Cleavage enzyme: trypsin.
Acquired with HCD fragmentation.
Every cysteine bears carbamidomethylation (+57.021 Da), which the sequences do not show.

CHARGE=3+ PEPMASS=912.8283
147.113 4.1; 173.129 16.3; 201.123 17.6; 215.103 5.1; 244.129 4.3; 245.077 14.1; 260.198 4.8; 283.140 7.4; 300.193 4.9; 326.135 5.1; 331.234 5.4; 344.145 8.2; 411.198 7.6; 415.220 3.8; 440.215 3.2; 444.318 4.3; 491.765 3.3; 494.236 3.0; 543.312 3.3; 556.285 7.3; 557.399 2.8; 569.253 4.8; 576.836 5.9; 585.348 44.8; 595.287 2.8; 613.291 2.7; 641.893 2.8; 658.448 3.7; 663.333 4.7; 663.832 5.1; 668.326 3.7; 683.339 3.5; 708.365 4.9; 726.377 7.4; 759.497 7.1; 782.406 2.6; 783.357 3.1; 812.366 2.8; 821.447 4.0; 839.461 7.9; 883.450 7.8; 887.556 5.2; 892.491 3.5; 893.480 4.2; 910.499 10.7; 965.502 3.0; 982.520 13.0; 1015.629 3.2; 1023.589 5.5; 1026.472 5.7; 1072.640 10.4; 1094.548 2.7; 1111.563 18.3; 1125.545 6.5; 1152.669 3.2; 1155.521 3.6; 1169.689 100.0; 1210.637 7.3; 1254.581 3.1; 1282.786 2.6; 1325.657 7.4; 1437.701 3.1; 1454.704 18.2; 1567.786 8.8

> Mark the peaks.
1169.69 -> y11+, 585.35 -> y11++, 1111.56 -> b10+, 1454.70 -> b13+, 201.12 -> b2+, 173.13 -> a2+, 245.08 -> internal DE, 982.52 -> b9+, 1072.64 -> y10+, 1567.79 -> b14+, 344.15 -> internal EVD, 883.45 -> b8+, 411.20 -> internal PGQQ, 283.14 -> internal PGQ, 1325.66 -> b12+, 556.29 -> b10++, 1210.64 -> b11+, 759.50 -> y7+, 576.84 -> y11-NH3++, 331.23 -> y3+, 887.56 -> y8+, 215.10 -> internal VD, 326.14 -> internal EVD-H2O, 663.83 -> b12++ iso1, 300.19 -> b3+, 260.20 -> y2+, 569.25 -> internal PENVE, 663.33 -> b12++, 444.32 -> y4+, 244.13 -> internal DK, 147.11 -> y1+, 415.22 -> b4+, 658.45 -> y6+, 668.33 -> internal PENVEV, 543.31 -> b5+, 491.77 -> b9++, 1152.67 -> y11-NH3+, 440.22 -> internal PENV, 965.50 -> b9-NH3+, 641.89 -> y12++, 557.40 -> y5+, 613.29 -> internal PGQQTT

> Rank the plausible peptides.
SLVDKPENVEVDEIPGQQTTLLALK 0.99

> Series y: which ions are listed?
y1, y2, y3, y4, y5, y6, y7, y8, y10, y11 and y12.

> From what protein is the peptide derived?
RNA-binding protein KhpA (khpA, A0A1Z3N815, Bdellovibrio bacteriovorus), residues 14 to 38.

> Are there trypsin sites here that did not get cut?
It has none.